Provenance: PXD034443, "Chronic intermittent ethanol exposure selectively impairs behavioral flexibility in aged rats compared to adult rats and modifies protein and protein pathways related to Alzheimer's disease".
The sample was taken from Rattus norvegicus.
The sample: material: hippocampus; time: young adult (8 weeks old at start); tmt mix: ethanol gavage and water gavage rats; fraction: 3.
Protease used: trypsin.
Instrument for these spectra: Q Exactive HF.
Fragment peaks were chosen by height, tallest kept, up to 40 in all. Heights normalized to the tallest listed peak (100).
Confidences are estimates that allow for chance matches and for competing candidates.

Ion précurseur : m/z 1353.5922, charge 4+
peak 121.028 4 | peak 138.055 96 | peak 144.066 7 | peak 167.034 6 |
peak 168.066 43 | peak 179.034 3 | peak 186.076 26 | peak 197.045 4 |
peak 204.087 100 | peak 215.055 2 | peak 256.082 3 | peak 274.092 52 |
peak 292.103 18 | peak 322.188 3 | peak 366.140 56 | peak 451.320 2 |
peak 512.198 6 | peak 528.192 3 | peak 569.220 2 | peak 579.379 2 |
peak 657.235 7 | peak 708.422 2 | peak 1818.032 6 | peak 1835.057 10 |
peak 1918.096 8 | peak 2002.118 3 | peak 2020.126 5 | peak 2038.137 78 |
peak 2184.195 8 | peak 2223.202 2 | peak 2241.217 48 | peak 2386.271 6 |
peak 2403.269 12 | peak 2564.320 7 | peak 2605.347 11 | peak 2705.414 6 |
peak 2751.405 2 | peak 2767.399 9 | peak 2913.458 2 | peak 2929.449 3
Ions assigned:
138.06 HexNAc fragment oxonium
144.07 HexNAc fragment oxonium
168.07 HexNAc-2H2O oxonium
186.08 HexNAc-H2O oxonium
204.09 HexNAc oxonium
274.09 NeuAc-H2O oxonium
292.10 NeuAc oxonium
366.14 HexHexNAc oxonium
451.32 y1
512.20 HexHexNAcFuc oxonium
528.19 Hex2HexNAc oxonium
579.38 y2
657.24 HexHexNAcNeuAc oxonium
708.42 y3
1835.06 Y0
2038.14 Y1
2184.20 Y1+Fuc
2241.22 Y2
2403.27 Y3
Matches:
1. [TMTpro]-FIN[Glycan:HexNAc7Hex7Fuc1NeuAc3]STFLEQK[TMTpro] at M+1 (strong)
Modifications: a TMTpro tag on the N-terminus, an N-glycan of composition HexNAc7Hex7Fuc1NeuAc3 on N3 and a TMTpro tag on K10 | Theoretical neutral mass: 5409.3181 Da | Organism: Rattus norvegicus | Precursor neutral mass: 5410.340 Da (M+1 peak)